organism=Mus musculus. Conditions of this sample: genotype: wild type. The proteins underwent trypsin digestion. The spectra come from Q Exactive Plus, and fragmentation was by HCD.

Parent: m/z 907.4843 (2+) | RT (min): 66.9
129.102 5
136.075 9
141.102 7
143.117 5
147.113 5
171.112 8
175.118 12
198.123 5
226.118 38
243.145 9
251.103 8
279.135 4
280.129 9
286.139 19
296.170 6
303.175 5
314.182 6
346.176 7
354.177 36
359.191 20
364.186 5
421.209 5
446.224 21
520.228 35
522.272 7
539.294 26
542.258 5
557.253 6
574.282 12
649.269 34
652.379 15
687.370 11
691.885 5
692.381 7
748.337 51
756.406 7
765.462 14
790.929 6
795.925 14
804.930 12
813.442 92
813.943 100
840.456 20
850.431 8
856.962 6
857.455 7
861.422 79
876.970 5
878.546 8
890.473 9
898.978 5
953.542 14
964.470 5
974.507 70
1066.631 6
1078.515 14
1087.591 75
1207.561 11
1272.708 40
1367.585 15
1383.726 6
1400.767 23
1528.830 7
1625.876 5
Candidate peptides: {"TSPQQK(cam)LIIVEGC(cam)QR": "90%"}
Mods: carbamidomethylation on K6 and carbamidomethylation on C13 | Monoisotopic mass: 1812.9516 Da | Precursor mass error: +1.3 ppm | Matched intensity: 75% | Bonds covered: 13 of 14 | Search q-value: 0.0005 | Observed mass: 1812.954 Da | Order not shown by the fragments: G12-C13
Labelled peaks:
129.102 5 n/a
136.075 9 n/a
141.102 7 n/a
143.117 5 n/a
147.113 5 n/a
171.112 8 n/a
175.118 12 y1
198.123 5 internal PQ-CO
226.118 38 internal PQ
243.145 9 n/a
251.103 8 n/a
279.135 4 n/a
280.129 9 n/a
286.139 19 b3
296.170 6 n/a
303.175 5 y2
314.182 6 internal QK(cam)
346.176 7 n/a
354.177 36 internal PQQ
359.191 20 n/a
364.186 5 n/a
421.209 5 n/a
446.224 21 n/a
520.228 35 y4
522.272 7 n/a
539.294 26 internal PQQK(cam)
542.258 5 b5
557.253 6 n/a
574.282 12 n/a
649.269 34 y5
652.379 15 internal PQQK(cam)L
687.370 11 n/a
691.885 5 y11-H2O^2
692.381 7 y11-H2O^2+i
748.337 51 y6
756.406 7 n/a
765.462 14 internal PQQK(cam)LI
790.929 6 n/a
795.925 14 n/a
804.930 12 y13-NH3^2
813.442 92 y13^2
813.943 100 y13^2+i
840.456 20 b7
850.431 8 n/a
856.962 6 y14^2
857.455 7 n/a
861.422 79 y7
876.970 5 n/a
878.546 8 n/a
890.473 9 n/a
898.978 5 n/a
953.542 14 b8
964.470 5 n/a
974.507 70 y8
1066.631 6 b9
1078.515 14 n/a
1087.591 75 y9
1207.561 11 n/a
1272.708 40 y10
1367.585 15 n/a
1383.726 6 y11-NH3
1400.767 23 y11
1528.830 7 y12
1625.876 5 y13